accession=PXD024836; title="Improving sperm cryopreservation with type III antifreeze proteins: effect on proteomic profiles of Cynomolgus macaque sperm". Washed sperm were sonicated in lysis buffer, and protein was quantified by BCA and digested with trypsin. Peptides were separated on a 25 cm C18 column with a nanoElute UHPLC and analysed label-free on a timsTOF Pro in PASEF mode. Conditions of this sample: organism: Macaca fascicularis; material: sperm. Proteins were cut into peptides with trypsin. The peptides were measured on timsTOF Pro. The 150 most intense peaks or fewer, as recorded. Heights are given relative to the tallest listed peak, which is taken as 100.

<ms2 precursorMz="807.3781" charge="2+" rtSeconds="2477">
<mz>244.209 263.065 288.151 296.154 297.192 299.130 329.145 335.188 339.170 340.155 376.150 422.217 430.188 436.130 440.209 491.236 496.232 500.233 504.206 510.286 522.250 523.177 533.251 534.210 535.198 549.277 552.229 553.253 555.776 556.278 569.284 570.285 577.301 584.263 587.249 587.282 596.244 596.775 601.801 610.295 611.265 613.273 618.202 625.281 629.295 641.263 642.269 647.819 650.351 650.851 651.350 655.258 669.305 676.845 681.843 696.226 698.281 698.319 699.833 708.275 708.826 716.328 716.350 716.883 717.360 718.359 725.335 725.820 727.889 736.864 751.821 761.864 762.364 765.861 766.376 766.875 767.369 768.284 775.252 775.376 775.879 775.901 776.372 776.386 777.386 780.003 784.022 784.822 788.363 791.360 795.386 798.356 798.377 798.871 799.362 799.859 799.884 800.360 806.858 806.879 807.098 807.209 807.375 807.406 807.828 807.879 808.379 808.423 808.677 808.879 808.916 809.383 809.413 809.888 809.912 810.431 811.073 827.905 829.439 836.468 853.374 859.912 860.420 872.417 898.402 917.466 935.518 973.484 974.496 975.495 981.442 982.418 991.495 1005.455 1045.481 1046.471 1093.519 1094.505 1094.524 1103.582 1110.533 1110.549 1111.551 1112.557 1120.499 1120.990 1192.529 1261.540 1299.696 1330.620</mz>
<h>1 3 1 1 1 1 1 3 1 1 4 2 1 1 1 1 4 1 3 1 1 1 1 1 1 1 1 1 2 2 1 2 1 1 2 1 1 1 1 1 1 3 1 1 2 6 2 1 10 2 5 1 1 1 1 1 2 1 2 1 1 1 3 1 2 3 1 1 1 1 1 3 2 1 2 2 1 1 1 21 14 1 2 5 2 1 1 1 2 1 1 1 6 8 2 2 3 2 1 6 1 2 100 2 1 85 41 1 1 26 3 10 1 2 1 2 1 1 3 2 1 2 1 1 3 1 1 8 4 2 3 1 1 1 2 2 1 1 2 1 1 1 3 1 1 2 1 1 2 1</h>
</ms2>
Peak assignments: 335.188 y3 +TSK, 422.217 y4 +S, 569.284 y5 +F, 716.350 y6 +F, 829.439 y7 +L, 973.484 y9 +GS, 1110.549 y10 +H, 555.776 y10++, 263.065 b2 +M[Oxidation]D, 376.150 b3 +L, 504.206 b4 +Q, 641.263 b5 +H, 698.281 b6 +G, 898.402 b8 +SL, 1045.481 b9 +F, 1192.529 b10 +F, 596.775 b10++, 1093.519 y10-NH3, 725.335 y13-NH3++, 440.209 b4-CH4SO, 768.284 b7-NH3, 1261.540 b11-H2O, 725.820 b13-NH3++, 613.273 a5, 775.376 prec-CH4SO++, 798.377 prec-H2O++, 798.871 prec-NH3++, 807.375 prec++, 556.278 y10++ isotope, 642.269 b5 isotope, 717.360 y6 isotope, 775.879 prec-CH4SO++ isotope, 776.386 prec-CH4SO++ 2nd isotope, 807.879 prec++ isotope, 808.379 prec++ 2nd isotope, 808.879 prec++ 3rd isotope
Best hit: M[Oxidation]DLQHGSLFFSTSK
Estimated confidence: 0.99
Elemental formula: C71H108N18O23S
Calculated monoisotopic mass: 1612.7555 Da
Precursor error: -8.6 ppm
Matched intensity: 66%
Backbone bonds with an ion: 10 of 13
Neutral mass: 1612.742 Da
Termini: one end was not made by the enzyme